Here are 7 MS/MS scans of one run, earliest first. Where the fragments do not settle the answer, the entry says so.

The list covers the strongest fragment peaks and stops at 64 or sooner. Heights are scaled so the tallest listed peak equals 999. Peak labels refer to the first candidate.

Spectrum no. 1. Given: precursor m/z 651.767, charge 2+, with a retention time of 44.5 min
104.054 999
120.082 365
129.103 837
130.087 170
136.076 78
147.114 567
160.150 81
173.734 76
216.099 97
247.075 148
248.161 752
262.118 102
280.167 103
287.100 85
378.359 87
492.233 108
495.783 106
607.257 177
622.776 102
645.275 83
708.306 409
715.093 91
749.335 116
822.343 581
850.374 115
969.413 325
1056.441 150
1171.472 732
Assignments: Imm-M = 104.054 | y1-H2O = 129.103 | y2 = 248.161 | y10 = 1171.472 | y7 = 822.343 | y1 = 147.114 | y6 = 708.306 | Imm-F = 120.082 | y8 = 969.413 | y5 = 607.257 | y1-NH3 = 130.087 | y9 = 1056.441 | b2 = 247.075 | y4 = 492.233 | internal FN = 262.118 | internal NT = 216.099
Proposed peptide: MN[Deamidated]SFNTDEDTK (0.99)

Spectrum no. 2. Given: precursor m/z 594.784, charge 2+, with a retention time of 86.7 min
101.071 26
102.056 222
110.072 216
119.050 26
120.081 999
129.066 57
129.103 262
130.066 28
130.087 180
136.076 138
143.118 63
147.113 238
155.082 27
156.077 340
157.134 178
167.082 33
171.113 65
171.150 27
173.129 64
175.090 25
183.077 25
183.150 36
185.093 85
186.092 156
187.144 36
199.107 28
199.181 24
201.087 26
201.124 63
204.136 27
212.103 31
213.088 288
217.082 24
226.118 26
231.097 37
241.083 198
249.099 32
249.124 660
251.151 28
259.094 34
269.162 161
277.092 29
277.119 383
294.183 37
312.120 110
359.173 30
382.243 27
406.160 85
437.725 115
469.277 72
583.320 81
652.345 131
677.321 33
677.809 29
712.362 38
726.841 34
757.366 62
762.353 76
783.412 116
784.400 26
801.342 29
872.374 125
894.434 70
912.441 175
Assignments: Imm-F = 120.081 | a2 = 249.124 | b2 = 277.119 | y1 = 156.077 | Imm-E = 102.056 | Imm-H = 110.072 | internal EE-H2O = 241.083 | y8 = 912.441 | y2 = 269.162 | b3 = 406.160 | y5 = 583.320 | y4 = 469.277 | y8-H2O = 894.434 | internal SL-CO = 173.129 | internal SL = 201.124 | y6 = 712.362 | internal EE-CO = 231.097 | internal EE = 259.094 | y2-H2O = 251.151 | y3 = 382.243 | internal EA = 201.087 | internal EA-H2O = 183.077
Proposed peptide: FEEAENSLLH (0.99)

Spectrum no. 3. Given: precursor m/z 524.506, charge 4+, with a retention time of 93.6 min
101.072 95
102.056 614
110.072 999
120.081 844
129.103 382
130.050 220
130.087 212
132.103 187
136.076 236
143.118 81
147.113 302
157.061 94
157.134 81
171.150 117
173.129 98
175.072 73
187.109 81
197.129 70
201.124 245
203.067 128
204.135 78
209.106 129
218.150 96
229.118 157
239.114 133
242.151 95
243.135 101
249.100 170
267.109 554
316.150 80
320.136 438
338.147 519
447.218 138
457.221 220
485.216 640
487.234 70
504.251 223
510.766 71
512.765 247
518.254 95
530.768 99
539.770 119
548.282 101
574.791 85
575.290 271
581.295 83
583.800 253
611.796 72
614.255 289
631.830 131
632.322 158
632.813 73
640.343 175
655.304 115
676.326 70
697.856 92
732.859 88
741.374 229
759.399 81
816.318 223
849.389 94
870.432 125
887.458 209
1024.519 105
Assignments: Imm-H = 110.072 | Imm-F = 120.081 | b4 = 485.216 | Imm-E = 102.056 | b2 = 267.109 | b3 = 338.147 | b3-H2O = 320.136 | b5 = 614.255 | y10-NH3++ = 575.290 | y10++ = 583.800 | y8++ = 512.765 | internal DL-CO = 201.124 | y13++ = 741.374 | y8-NH3++ = 504.251 | b7 = 816.318 | a4 = 457.221 | y7 = 887.458 | y1 = 132.103 | y11++ = 640.343 | b2-H2O = 249.100 | internal DL = 229.118 | a2 = 239.114 | y11-NH3++ = 631.830 | internal AH = 209.106 | internal SD = 203.067 | y7-NH3 = 870.432 | y9-NH3++ = 539.770 | b17+++ = 655.304 | y8 = 1024.519 | y2-NH3 = 243.135 | y9++ = 548.282 | Imm-Q = 101.072 | y2-H2O = 242.151 | y12++ = 697.856 | y13-NH3++ = 732.859 | y10-H2O++ = 574.791 | y6 = 759.399 | internal SDL = 316.150 | internal SD-CO = 175.072
Proposed peptide: HEAFESDLAAHQDRVEQI (0.99)

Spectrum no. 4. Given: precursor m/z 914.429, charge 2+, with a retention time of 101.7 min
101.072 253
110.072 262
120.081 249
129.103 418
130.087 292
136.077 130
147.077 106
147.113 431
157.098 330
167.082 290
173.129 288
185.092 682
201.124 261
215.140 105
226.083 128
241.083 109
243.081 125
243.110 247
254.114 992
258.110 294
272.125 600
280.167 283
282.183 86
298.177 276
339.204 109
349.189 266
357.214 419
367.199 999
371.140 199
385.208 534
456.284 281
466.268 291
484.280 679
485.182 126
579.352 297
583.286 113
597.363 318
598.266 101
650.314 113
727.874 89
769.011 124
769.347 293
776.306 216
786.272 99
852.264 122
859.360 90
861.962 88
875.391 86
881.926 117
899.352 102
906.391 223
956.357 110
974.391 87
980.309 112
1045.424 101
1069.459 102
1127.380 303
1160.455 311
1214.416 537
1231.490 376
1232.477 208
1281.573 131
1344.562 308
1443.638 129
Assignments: b4-H2O = 367.199 | b3-H2O = 254.114 | b2 = 185.092 | b5 = 484.280 | b3 = 272.125 | b4 = 385.208 | a4 = 357.214 | y11 = 1231.490 | a2 = 157.098 | b6 = 597.363 | y10 = 1160.455 | y12 = 1344.562 | b6-H2O = 579.352 | y2-H2O = 258.110 | b5-H2O = 466.268 | b2-H2O = 167.082 | internal SI-CO = 173.129 | internal PSI-H2O = 280.167 | a5 = 456.284 | internal PSI = 298.177 | Imm-H = 110.072 | internal SI = 201.124 | Imm-Q = 101.072 | y13 = 1443.638 | internal M[Oxidation]EHA = 485.182 | y5 = 583.286 | y1 = 147.077 | y9 = 1045.424 | y7 = 859.360 | y8 = 974.391
Proposed peptide: SPSIVLADADM[Oxidation]EHAVEQ (0.99)

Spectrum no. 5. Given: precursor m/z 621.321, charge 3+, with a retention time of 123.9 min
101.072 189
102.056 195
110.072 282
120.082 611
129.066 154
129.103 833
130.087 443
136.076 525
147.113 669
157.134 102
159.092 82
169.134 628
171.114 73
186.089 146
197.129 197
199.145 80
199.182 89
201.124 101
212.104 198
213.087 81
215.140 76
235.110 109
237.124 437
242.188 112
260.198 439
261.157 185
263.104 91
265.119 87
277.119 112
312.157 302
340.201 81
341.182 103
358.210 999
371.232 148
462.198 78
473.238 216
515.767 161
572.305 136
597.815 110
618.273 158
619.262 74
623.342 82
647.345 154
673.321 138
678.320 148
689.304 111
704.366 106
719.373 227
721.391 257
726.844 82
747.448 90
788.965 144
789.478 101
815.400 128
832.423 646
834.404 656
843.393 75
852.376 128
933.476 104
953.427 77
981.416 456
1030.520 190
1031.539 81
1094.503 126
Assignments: y3 = 358.210 | y1-H2O = 129.103 | y1 = 147.113 | y7 = 834.404 | b7 = 832.423 | internal PV-CO = 169.134 | Imm-F = 120.082 | y1-NH3 = 130.087 | y4++ = 237.124 | internal PVD = 312.157 | y6 = 719.373 | y4 = 473.238 | internal PN = 212.104 | internal PV = 197.129 | Imm-E = 102.056 | y9 = 1030.520 | Imm-Q = 101.072 | y2 = 261.157 | y9++ = 515.767 | b5 = 647.345 | b3 = 371.232 | internal GQ = 186.089 | internal PVDFVD = 673.321 | y5 = 572.305 | b7-NH3 = 815.400 | b2 = 242.188 | internal EF = 277.119 | internal DF-CO = 235.110 | b6 = 704.366 | y8 = 933.476 | y3-NH3 = 341.182 | internal DF = 263.104 | internal DP = 213.087 | y3-H2O = 340.201 | internal FEGQ = 462.198
Proposed peptide: KIEFEGQPVDFVDPNK (0.99)

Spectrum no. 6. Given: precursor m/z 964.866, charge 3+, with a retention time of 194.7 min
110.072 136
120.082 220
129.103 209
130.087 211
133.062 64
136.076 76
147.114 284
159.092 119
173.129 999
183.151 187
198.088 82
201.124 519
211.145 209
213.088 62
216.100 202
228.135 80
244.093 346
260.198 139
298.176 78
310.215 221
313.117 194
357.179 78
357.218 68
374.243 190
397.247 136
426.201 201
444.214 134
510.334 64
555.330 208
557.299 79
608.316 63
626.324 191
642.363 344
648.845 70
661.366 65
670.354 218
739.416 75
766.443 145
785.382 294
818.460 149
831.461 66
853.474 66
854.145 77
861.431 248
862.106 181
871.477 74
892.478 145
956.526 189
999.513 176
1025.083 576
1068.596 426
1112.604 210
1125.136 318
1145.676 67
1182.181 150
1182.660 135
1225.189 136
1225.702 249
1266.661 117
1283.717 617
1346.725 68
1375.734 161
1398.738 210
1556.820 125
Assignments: a2 = 173.129 | y11 = 1283.717 | y18++ = 1025.083 | b2 = 201.124 | y19++ = 1068.596 | internal N[Deamidated]Q = 244.093 | y11++ = 642.363 | y20++ = 1125.136 | y1 = 147.114 | internal PLV = 310.215 | y1-NH3 = 130.087 | y12 = 1398.738 | y1-H2O = 129.103 | internal PL = 211.145 | internal QS = 216.100 | b4-H2O = 426.201 | b6-H2O = 626.324 | internal PL-CO = 183.151 | y22++ = 1225.189 | internal SPLV = 397.247 | b4 = 444.214 | y11-NH3 = 1266.661 | internal QS-H2O = 198.088 | internal NI = 228.135 | internal LSP = 298.176 | b7-H2O = 739.416 | y24++ = 1346.725 | y7 = 831.461 | y5 = 661.366 | internal DP = 213.088
Proposed peptide: TVN[Deamidated]QSLLSPLVLEVDPNIQAVRTQEK (0.55); else TVNQ[Deamidated]SLLSPLVLEVDPNIQAVRTQEK (0.35)

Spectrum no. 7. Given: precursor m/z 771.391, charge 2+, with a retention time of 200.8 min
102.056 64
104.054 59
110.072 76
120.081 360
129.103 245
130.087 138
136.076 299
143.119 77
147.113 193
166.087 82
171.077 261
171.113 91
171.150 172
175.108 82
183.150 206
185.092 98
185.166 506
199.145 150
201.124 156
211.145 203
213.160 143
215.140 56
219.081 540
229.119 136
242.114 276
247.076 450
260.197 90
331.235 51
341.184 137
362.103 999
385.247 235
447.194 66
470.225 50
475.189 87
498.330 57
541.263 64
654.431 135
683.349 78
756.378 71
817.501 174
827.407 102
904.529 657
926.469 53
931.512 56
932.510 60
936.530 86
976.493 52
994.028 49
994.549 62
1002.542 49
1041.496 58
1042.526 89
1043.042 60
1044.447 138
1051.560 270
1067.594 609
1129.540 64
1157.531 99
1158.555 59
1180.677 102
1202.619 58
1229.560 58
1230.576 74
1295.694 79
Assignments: b3 = 362.103 | y8 = 904.529 | y9 = 1067.594 | a2 = 219.081 | b2 = 247.076 | Imm-Y = 136.076 | y4 = 385.247 | internal LP-CO = 183.150 | internal LP = 211.145 | y7 = 817.501 | internal DL-CO = 201.124 | b8 = 1044.447 | internal DL = 229.119 | y6 = 654.431 | y10 = 1180.677 | b9 = 1157.531 | internal LG = 171.113 | b4 = 475.189 | y2 = 175.108 | y11 = 1295.694 | internal LG-CO = 143.119 | a4 = 447.194 | a9 = 1129.540 | Imm-M = 104.054 | y5 = 498.330
Proposed peptide: DMDLYSYRLPLGV (0.99)

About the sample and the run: Organism: Homo sapiens. Recorded for this sample: method: Q Exactive, LC-MS/MS. Fragmented using HCD.